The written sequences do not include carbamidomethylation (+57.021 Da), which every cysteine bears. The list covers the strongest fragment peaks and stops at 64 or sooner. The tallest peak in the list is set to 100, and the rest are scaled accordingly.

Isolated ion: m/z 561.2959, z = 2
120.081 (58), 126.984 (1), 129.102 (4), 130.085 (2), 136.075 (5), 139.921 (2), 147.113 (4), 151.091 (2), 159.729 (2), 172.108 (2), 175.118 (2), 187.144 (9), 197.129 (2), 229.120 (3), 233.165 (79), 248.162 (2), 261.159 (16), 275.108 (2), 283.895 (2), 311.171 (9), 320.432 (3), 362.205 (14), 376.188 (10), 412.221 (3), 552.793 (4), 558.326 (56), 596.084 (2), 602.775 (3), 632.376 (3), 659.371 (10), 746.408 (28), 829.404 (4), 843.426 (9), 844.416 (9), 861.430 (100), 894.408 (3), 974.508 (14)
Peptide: FLDSTPVNTK [almost certain, 99%]
Mods: none; Formula: C50H80N12O17; Precursor error: +0.7 ppm; Intensity explained: 90%; Bonds covered: 8 of 9; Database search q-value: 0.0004; Observed mass: 1120.577 Da; Order taken from the database: P6-V7
Matched peaks: 147.113 = y1 +K; 248.162 = y2 +T; 362.205 = y3 +N; 558.326 = y5 +PV; 659.371 = y6 +T; 746.408 = y7 +S; 861.430 = y8 +D; 974.508 = y9 +L; 261.159 = b2 +FL; 376.188 = b3 +D; 129.102 = y1-H2O; 130.085 = y1-NH3; 843.426 = y8-H2O; 844.416 = y8-NH3; 233.165 = a2; 552.793 = prec-NH3 2+; 197.129 = internal PV; 229.120 = internal LD; 311.171 = internal PVN; 412.221 = internal TPVN; 120.081 = imm(F)

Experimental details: Species listed for the study: Spodoptera frugiperda and Trichoplusia ni. The sample: strain: High Five; material: cells; extract: tryptic peptides, high pH reversed-phase prefractionated; method: MaxQuant Andromeda peak list, HCD FTMS. Proteins were digested with trypsin. Peaks come from MaxQuant's processed lists, in which most multiply charged fragments are given as 1+.